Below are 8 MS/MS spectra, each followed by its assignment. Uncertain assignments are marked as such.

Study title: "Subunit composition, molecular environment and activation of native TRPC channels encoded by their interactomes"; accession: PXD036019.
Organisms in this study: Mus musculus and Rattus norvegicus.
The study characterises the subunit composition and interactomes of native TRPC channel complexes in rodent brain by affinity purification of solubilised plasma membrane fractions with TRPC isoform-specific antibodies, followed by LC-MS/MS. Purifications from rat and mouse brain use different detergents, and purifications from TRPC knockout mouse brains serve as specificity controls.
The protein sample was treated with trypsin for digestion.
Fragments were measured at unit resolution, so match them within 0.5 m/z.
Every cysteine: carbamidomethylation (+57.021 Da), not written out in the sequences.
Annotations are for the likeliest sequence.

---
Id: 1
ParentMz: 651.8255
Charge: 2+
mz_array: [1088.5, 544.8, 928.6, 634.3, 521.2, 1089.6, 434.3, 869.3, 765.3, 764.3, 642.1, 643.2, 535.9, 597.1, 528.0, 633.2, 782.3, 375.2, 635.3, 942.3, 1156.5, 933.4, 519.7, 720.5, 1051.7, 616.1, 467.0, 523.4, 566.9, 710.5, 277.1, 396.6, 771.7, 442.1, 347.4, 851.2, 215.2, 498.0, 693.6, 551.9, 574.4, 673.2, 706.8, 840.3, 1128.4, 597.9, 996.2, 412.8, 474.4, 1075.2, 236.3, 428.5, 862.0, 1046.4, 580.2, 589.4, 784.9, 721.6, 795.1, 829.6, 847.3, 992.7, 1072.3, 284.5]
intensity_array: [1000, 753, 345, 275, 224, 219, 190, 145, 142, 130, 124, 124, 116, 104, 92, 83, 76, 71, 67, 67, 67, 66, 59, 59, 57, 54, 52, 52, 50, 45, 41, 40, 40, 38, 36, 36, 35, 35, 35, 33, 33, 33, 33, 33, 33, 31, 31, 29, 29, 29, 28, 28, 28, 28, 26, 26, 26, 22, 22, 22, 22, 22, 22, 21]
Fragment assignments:
b2 215.2
b3 375.2
y4 434.3
y5 521.2
y9-H2O²⁺ 535.9
y9²⁺ 544.8
y6 634.3
y6+i 635.3
b6-H2O 764.3
y7 765.3
b6 782.3
b7-H2O 851.2
b7 869.3
y8 928.6
y9 1088.5
y9+i 1089.6
b10 1156.5
Ranked matches:
1. TICYMISSLSK | 0.99
Theoretical neutral mass: 1301.6359 Da

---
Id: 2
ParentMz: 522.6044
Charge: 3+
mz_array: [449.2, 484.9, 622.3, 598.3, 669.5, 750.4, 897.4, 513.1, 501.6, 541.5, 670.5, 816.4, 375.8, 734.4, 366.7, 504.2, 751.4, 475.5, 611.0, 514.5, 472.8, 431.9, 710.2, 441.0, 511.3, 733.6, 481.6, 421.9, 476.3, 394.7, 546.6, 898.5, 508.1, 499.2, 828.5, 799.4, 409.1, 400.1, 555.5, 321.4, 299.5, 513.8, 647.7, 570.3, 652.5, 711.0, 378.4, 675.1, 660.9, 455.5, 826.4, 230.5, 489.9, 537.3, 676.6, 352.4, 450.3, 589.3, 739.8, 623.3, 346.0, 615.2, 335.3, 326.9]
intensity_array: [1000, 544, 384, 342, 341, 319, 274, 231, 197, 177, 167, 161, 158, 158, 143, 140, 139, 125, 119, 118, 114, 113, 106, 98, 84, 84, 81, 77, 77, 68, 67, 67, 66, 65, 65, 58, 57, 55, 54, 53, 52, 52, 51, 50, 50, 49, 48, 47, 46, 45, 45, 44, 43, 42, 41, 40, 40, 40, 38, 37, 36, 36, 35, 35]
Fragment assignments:
b6²⁺ 335.3
y6-H2O²⁺ 366.7
y6²⁺ 375.8
y7²⁺ 449.2
b8²⁺ 472.8
y8²⁺ 484.9
y9²⁺ 541.5
b5 598.3
b10²⁺ 611.0
y5 622.3
y5+i 623.3
b6 669.5
b6+i 670.5
b11²⁺ 675.1
b12²⁺ 710.2
y12²⁺ 734.4
y6 750.4
y6+i 751.4
b7 816.4
y7 897.4
y7+i 898.5
Ranked matches:
1. VKEQLAFQM(ox)EQAK | 0.99
Theoretical neutral mass: 1564.7919 Da
Organism: Mus musculus

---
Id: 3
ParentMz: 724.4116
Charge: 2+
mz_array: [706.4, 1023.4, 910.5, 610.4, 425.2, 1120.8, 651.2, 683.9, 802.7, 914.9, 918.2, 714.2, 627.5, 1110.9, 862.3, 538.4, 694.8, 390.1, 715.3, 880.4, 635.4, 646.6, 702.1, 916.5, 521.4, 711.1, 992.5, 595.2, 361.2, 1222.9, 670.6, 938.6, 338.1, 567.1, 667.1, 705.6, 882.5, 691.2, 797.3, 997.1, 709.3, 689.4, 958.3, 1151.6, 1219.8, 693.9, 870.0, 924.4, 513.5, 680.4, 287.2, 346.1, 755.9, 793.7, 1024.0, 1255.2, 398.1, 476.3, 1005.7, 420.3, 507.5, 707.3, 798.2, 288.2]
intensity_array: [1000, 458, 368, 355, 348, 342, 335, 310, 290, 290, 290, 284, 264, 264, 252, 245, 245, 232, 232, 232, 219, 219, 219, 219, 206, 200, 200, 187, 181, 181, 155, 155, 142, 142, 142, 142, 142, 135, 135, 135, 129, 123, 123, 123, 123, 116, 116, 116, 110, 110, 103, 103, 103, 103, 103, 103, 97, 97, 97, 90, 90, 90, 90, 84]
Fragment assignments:
y2 338.1
y3 425.2
y4 538.4
y11²⁺ 610.4
y5 651.2
b8 797.3
b8+i 798.2
b9 910.5
y8 992.5
b10-H2O 1005.7
b10 1023.4
y10 1120.8
y11 1219.8
Ranked matches:
1. EVVGAVELLLSYR | 0.99
Theoretical neutral mass: 1446.8082 Da

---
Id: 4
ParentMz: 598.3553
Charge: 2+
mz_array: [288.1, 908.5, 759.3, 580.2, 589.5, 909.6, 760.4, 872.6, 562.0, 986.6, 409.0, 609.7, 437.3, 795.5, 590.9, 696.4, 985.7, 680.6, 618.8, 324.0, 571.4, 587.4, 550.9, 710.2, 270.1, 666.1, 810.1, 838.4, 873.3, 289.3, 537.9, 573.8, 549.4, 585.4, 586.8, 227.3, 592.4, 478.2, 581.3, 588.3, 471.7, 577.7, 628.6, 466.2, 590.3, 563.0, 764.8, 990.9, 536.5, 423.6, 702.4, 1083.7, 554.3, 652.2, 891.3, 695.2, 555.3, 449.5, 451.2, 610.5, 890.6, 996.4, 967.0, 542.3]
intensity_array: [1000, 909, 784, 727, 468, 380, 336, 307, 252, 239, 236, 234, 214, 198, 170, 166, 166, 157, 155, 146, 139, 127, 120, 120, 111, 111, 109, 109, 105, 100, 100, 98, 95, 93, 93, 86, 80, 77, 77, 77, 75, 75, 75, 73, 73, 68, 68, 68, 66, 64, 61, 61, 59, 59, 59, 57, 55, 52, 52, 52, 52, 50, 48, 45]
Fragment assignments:
y2-H2O 270.1
y2 288.1
b3 324.0
b4 437.3
y5 587.4
parent-H2O²⁺ 589.5
b7 680.6
y6 702.4
y7 759.3
y7+i 760.4
y8 872.6
b9-H2O 890.6
b9 908.5
b9+i 909.6
y9 985.7
Ranked matches:
1. LPLIGDAIDLR | 0.99
Theoretical neutral mass: 1194.6972 Da

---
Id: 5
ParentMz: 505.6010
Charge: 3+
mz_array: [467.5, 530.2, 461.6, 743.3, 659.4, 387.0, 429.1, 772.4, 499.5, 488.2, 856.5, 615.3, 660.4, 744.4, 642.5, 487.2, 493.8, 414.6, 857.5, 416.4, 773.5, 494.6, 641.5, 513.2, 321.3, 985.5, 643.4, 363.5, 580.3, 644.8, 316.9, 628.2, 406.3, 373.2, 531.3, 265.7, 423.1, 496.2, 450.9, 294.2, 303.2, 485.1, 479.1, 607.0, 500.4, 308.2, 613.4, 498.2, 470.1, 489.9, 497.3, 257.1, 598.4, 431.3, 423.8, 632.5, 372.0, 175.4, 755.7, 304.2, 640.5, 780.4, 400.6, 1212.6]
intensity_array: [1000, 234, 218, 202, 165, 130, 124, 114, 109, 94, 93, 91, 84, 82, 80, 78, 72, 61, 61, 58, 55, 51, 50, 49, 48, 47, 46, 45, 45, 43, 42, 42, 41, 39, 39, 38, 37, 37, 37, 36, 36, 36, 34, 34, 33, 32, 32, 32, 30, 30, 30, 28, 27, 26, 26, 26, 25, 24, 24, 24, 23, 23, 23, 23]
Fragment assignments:
y2 303.2
y6²⁺ or b3 387.0
y3 416.4
y10³⁺ or b7²⁺ 429.1
y7²⁺ 450.9
y11³⁺ 467.5
b4-NH3 485.1
parent-H2O³⁺ 499.5
y4 530.2
y4+i 531.3
b10²⁺ 607.0
b5 615.3
y5 659.4
y5+i 660.4
b6 743.3
b6+i 744.4
y6 772.4
y6+i 773.5
b7 856.5
b7+i 857.5
b8 985.5
b10 1212.6
Ranked matches:
1. DDRDLQIENLKR | 0.99
Theoretical neutral mass: 1513.7849 Da

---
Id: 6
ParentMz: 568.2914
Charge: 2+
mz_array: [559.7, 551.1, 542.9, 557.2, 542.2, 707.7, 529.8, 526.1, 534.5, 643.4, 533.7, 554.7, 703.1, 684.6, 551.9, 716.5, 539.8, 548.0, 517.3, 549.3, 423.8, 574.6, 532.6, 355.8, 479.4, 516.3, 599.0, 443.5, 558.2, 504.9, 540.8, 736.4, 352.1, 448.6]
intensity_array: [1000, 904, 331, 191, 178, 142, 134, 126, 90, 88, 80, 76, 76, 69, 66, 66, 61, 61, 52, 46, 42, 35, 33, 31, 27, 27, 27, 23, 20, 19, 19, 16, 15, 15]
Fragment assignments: nothing assigned
Ranked matches: no confident match

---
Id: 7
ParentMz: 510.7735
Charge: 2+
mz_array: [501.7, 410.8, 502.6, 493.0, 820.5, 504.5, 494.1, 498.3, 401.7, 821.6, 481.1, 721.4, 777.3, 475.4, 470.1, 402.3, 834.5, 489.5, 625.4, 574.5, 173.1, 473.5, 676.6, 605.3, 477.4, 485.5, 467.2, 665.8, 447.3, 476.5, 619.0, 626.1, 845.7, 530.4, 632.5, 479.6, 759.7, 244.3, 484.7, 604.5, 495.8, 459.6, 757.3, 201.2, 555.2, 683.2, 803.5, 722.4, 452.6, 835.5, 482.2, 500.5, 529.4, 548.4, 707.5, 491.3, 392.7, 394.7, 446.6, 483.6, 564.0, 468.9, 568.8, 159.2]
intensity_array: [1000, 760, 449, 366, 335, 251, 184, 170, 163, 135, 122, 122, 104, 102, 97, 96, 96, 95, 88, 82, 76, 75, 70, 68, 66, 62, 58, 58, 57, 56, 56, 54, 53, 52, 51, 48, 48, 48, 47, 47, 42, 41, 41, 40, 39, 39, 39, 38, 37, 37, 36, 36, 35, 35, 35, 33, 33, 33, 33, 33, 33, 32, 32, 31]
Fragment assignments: nothing assigned
Ranked matches: unknown

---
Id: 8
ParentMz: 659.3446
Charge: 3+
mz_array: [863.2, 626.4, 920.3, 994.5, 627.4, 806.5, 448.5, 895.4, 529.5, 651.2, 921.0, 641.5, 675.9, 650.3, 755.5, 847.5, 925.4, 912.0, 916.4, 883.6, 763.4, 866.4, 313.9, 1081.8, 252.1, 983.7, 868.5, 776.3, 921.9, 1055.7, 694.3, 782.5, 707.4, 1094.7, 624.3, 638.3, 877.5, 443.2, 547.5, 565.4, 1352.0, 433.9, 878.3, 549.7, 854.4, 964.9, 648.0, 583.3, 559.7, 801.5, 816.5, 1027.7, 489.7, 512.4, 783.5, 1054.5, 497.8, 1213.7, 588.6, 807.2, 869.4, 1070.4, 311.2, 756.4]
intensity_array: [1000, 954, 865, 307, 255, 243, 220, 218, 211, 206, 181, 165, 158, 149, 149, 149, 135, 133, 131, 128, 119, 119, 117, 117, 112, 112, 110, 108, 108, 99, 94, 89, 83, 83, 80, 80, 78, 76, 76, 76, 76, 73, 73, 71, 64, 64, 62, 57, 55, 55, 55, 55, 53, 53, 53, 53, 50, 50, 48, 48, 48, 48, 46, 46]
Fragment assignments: nothing assigned
Ranked matches: no reliable match